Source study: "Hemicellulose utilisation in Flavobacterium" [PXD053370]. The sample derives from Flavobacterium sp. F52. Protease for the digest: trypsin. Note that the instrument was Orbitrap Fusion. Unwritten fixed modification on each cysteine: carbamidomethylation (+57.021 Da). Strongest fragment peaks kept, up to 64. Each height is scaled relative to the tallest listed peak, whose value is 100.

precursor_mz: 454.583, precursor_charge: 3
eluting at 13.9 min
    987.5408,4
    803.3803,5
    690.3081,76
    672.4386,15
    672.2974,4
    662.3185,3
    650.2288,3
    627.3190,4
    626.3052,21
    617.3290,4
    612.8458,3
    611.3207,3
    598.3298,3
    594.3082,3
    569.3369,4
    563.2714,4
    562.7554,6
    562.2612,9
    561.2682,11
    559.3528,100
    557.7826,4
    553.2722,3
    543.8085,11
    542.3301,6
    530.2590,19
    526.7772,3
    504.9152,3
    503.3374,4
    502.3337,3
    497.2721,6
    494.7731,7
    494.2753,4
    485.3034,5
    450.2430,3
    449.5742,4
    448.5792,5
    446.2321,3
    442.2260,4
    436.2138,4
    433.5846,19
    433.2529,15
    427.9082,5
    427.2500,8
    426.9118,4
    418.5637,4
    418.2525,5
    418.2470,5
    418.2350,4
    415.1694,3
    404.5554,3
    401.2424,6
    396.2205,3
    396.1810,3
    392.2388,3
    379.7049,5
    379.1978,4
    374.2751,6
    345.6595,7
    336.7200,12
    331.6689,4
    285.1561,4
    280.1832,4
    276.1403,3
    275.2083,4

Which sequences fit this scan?
M[Oxidation]KVADEIGQVKK
Posterior probability: 99%

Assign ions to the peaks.
275.2083 y2; 276.1403 b2; 280.1832 y5^2+; 285.1561 int GQV; 336.7200 y6^2+; 345.6595 b6^2+; 374.2751 y3; 392.2388 y7-H2O^2+; 401.2424 y7^2+; 433.2529 parent-CH4SO^3+; 433.5846 parent-CH4SO^3+ isotope; 448.5792 parent-H2O^3+; 450.2430 y8-NH3^2+; 485.3034 y4-NH3; 494.2753 y9^2+; 497.2721 b5-CH4SO; 502.3337 y4; 542.3301 y5-NH3; 543.8085 y10^2+; 559.3528 y5; 561.2682 b5; 662.3185 a6; 672.2974 b6-H2O; 672.4386 y6; 690.3081 b6; 987.5408 y9

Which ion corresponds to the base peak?
The peak at m/z 559.3528 is y5: the last 5 residues (GQVKK), charge 1+.

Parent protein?
chorismate mutase (NU08_1524, A0A444W0H1, Flavobacterium anhuiense), residues 295 to 306; the same sequence is also encoded elsewhere (other genes: 1).

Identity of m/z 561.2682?
m/z 561.2682 is due to b5, that is, the first 5 residues (MKVAD), charge 1+.